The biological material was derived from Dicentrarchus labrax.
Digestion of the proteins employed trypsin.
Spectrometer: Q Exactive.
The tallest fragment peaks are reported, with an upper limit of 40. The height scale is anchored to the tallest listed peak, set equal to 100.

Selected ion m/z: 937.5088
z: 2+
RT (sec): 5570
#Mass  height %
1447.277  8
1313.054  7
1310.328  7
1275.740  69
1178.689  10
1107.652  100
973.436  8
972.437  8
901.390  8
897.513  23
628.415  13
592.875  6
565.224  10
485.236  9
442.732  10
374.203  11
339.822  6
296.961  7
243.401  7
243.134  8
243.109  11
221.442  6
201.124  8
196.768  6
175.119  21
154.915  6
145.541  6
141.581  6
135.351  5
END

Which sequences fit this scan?
LENQNPAPLGPDQVLLR
Confidence: 0.99

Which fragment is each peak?
y10 (1107.65); y12 (1275.74); y8 (897.51); y1 (175.12); y5 (628.42); internal NQ (243.11); y11 (1178.69); b4 (485.24); b2 (243.13)